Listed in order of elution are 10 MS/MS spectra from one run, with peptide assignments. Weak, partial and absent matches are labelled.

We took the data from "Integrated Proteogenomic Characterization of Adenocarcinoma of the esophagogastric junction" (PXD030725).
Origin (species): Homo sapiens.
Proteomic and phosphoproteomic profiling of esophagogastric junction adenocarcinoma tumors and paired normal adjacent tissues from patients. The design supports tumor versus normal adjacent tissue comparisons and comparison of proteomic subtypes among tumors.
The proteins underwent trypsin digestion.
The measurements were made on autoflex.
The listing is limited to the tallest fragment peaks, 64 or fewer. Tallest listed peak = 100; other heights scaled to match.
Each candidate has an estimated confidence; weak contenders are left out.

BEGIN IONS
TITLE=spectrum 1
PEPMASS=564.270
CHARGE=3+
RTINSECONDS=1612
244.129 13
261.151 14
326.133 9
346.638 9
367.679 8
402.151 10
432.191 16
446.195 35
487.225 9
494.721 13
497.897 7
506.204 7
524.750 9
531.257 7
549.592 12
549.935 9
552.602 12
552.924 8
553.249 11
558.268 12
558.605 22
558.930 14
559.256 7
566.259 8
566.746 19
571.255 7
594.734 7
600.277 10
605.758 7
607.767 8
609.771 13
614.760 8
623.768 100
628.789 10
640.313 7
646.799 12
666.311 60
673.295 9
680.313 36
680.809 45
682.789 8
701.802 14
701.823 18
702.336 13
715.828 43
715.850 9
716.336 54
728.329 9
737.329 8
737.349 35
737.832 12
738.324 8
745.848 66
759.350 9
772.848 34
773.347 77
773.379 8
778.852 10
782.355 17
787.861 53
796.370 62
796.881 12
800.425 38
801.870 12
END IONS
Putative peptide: VTAQGPGLEPSGNIANK with a calcium ion in place of two protons (+37.947 Da) (unlocalised)
Posterior probability: 40%
Fragment annotation:
244.129,y2-NH3
261.151,y2
558.268,precursor-H2O+++
558.605,precursor-NH3+++
701.823,y14-NH3++
737.329,y15-NH3++
737.832,y15-NH3++ isotope
745.848,y15++
787.861,y16-NH3++
796.370,y16++
800.425,y8

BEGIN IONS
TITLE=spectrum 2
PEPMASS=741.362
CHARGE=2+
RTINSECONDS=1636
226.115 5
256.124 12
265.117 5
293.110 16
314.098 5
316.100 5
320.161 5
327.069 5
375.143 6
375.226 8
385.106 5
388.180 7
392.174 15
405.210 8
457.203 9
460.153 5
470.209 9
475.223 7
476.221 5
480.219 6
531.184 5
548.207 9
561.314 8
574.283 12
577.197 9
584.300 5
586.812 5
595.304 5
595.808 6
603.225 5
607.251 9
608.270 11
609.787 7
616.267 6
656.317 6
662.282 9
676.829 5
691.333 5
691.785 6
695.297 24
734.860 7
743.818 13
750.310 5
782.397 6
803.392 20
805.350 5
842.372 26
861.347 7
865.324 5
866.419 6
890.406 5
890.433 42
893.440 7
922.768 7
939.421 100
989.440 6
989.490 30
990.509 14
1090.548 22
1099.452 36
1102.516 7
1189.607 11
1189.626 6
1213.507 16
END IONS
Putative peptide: YEVTVSN(+0.98)QGQSLR
Posterior probability: 45%
Runners-up: YEVTVSNQGQ(+0.98)SLR, 20%; YEVTVSNQ(+0.98)GQSLR, 20%
The site of the modification is ambiguous.
Taxon: Homo sapiens
Fragment annotation for the first candidate:
265.117,a2
293.110,b2
375.226,y3
392.174,b3
475.223,b4-H2O
574.283,b5-H2O
595.304,y11++
595.808,y11++ isotope
803.392,y7
890.433,y8
989.490,y9
1090.548,y10
1189.626,y11

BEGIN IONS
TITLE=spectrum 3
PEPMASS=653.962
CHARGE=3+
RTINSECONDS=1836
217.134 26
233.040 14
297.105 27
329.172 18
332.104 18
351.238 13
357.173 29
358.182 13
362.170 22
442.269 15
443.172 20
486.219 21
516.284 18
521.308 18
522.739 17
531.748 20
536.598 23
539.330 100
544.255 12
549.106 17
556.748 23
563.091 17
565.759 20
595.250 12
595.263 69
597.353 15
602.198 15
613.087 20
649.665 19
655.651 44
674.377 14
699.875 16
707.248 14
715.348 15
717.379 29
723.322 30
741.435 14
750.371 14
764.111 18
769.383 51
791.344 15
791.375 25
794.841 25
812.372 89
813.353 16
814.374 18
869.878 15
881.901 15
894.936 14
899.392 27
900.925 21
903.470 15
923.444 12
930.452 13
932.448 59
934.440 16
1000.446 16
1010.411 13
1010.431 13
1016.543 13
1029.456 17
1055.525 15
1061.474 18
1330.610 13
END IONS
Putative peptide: MHSGISQASEYDDPPGLR
Posterior probability: 90%
Mods: none; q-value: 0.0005; Taxon: Homo sapiens; Order taken from the database: M1-A8, P14-R18
Fragment annotation:
362.170,b7-H2O++
522.739,y9-NH3++
539.330,y5
565.759,y10-H2O++
595.263,b6-H2O
723.322,b7-H2O
769.383,y7
812.372,b8
899.392,b9
932.448,y8
1010.431,b10-H2O

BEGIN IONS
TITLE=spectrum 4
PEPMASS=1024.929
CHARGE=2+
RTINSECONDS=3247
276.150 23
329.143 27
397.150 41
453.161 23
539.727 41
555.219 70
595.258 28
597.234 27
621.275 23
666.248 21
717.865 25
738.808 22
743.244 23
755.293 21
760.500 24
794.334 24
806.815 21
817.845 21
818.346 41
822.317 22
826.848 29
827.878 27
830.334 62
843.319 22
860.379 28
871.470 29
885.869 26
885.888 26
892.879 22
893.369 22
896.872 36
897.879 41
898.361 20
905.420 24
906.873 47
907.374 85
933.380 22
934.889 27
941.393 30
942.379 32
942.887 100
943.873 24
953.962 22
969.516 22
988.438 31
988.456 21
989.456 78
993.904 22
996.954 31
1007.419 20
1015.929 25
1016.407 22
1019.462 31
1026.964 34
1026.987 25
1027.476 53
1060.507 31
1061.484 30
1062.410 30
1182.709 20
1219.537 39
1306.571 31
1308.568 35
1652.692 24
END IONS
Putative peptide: LSESGFHMVAC(+57.02)SSTGTC(+57.02)AF
Posterior probability: 50%
Fragment annotation:
397.150,y3
555.219,y5
738.808,b14-H2O++
817.845,b16-H2O++
826.848,b16++
830.334,y8
897.879,b17-H2O++
906.873,b17++
907.374,b17++ isotope
933.380,b18-H2O++
942.379,b18++
988.456,b9
1015.929,precursor-H2O++
1016.407,precursor-NH3++
1219.537,b11
1306.571,b12
1652.692,b16

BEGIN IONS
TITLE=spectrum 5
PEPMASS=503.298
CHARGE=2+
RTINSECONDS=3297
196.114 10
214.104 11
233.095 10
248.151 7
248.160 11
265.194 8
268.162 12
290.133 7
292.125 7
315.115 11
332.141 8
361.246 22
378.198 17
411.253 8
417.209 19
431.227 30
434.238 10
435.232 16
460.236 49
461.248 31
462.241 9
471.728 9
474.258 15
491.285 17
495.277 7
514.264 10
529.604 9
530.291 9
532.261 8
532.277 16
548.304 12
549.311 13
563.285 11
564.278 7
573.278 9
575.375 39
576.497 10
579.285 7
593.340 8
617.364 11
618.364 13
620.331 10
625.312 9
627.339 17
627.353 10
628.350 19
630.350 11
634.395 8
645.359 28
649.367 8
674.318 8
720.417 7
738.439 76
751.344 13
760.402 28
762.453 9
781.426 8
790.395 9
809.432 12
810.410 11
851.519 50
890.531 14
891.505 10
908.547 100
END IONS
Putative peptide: PGIYTLLTK
Posterior probability: 99%
Mods: none; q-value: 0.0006; Taxon: Homo sapiens; Order taken from the database: T8-K9
Fragment annotation:
248.160,y2
268.162,b3
361.246,y3
431.227,b4
491.285,int(IYTL)
514.264,b5-H2O
532.277,b5
575.375,y5
617.364,a6
627.353,b6-H2O
645.359,b6
720.417,y6-H2O
738.439,y6
851.519,y7
890.531,y8-H2O
891.505,y8-NH3
908.547,y8

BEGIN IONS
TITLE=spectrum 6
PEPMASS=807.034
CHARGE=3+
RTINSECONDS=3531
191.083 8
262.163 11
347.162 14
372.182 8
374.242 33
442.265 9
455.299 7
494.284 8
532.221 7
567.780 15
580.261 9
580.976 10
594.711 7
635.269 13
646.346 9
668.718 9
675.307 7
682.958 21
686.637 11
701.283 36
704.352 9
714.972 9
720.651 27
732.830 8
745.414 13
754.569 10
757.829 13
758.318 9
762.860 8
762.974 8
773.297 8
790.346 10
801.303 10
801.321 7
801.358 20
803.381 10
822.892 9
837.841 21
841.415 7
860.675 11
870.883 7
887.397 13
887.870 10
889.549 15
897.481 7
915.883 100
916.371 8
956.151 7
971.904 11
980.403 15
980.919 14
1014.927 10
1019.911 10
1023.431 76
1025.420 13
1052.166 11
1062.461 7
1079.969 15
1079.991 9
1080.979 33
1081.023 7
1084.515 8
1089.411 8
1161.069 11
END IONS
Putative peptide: FLLSQGVC(+57.02)IPVQDC(+57.02)GC(+57.02)THN(+0.98)GR
Posterior probability: 80%
Fragment annotation:
347.162,y3
374.242,b3
442.265,int(LLSQ)
594.711,y10-NH3++
646.346,b6
701.283,y12++
745.414,b7
757.829,y13++
801.358,precursor-NH3+++
837.841,y14++
915.883,y16++
1014.927,y18-NH3++
1023.431,y18++
1079.969,y19++

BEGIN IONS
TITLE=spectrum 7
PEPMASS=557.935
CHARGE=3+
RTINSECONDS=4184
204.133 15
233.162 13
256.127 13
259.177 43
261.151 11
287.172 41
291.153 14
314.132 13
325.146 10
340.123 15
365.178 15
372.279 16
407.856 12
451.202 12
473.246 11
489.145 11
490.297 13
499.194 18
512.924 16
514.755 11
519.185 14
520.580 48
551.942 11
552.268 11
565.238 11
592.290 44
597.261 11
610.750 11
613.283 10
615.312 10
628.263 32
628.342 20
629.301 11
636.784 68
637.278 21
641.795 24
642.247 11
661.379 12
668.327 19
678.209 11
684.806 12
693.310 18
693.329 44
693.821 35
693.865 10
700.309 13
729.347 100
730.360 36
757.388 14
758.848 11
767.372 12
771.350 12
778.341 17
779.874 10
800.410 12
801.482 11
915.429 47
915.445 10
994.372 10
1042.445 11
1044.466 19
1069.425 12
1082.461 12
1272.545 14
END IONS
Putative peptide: (+26.02)-IFINNEWHDSVSGK
Posterior probability: 80%
Fragment annotation:
204.133,y2
259.177,a2
287.172,b2
340.123,int(HDS)
365.178,y7++
551.942,precursor-H2O+++
552.268,precursor-NH3+++
592.290,y6
628.263,y11-NH3++
628.342,b5
636.784,y11++
641.795,b10++
684.806,y12-NH3++
693.329,y12++
729.347,y7
757.388,b6
915.429,y8
1044.466,y9
1272.545,y11

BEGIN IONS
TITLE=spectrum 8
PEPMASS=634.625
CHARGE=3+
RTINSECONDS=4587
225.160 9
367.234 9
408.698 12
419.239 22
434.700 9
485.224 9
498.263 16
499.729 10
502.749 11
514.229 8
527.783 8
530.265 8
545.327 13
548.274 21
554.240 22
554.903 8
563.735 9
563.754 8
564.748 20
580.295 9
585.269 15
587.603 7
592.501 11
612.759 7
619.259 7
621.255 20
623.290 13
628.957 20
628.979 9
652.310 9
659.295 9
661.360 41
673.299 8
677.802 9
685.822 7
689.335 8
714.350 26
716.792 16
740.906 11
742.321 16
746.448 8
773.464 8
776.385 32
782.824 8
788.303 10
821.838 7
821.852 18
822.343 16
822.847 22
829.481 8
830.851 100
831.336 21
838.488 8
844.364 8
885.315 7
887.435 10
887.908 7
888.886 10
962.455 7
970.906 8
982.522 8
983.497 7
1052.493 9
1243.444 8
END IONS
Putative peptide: KIPNPDFFEDLEPFR and a calcium ion in place of two protons (+37.947 Da), position not fixed by the fragments
Posterior probability: 40%
Fragment annotation:
225.160,b2-NH3
419.239,y3
530.265,y4-H2O
548.274,y4
563.754,b9++
612.759,b10-NH3++
619.259,y9++
621.255,b10++
628.957,precursor-NH3+++
661.360,y5
677.802,b11++
716.792,y11-NH3++
742.321,b12++
776.385,y6
821.852,y13-H2O++
822.343,y13-NH3++
822.847,y13-NH3++ isotope
830.851,y13++

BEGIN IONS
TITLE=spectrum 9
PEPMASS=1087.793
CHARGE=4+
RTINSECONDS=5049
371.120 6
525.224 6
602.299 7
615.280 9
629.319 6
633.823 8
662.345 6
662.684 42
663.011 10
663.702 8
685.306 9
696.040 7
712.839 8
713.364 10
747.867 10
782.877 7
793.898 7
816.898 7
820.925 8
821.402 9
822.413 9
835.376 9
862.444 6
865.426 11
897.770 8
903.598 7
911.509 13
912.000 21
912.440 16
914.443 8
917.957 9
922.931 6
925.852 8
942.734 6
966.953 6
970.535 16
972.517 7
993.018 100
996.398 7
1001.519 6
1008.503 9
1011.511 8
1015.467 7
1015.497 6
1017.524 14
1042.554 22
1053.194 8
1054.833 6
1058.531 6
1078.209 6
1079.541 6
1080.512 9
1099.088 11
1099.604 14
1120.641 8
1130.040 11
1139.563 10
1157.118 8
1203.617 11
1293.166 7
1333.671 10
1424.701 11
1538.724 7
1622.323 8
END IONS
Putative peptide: GSTPEAAAQVVQWVSFADSDIVPPASTWVFPTLGIMH(+57.02)HNK
Posterior probability: 15%
Runners-up: GSTPEAAAQVVQWVSFADSDIVPPASTWVFPTLGIMHH(+57.02)NK, 15%; GSTPEAAAQVVQWVSFADSDIVPPASTWVFPTLGIM(+57.02)HHNK, 5%
The site of the modification is ambiguous.
Fragment annotation for the first candidate:
525.224,b6-H2O
685.306,b8
912.440,b10
1008.503,y27+++
1011.511,b11
1139.563,b12
1333.671,y11-H2O
1424.701,b14

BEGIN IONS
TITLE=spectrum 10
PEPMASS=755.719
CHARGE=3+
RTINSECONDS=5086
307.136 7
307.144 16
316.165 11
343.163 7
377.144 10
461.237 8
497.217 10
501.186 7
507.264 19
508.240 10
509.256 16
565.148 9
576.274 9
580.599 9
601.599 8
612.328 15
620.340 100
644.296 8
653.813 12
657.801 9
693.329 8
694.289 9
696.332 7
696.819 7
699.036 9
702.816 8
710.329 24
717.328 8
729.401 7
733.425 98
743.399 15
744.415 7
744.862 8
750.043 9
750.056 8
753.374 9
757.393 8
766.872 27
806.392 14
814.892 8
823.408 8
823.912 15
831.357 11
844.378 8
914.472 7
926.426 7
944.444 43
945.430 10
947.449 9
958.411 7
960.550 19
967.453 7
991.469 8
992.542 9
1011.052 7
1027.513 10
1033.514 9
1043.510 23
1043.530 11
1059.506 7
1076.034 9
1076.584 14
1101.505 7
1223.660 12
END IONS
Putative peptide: ISAHYGLSDVFDNLIISLC(+57.02)K
Posterior probability: 90%
Mods: carbamidomethylation on C19; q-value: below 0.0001; Taxon: Homo sapiens; Order taken from the database: I1-D9, F11-D12, S17-L18, C19-K20
Fragment annotation:
307.144,y2
343.163,int(DNL)
377.144,int(FDN)
507.264,y4
620.340,y5
644.296,b12-H2O++
710.329,b13++
733.425,y6
750.043,precursor-NH3+++
753.374,y13-H2O++
766.872,b14++
814.892,b15-NH3++
823.408,b15++
823.912,b15++ isotope
914.472,b17-H2O++
926.426,b9-H2O
944.444,b9
960.550,y8
1043.510,b10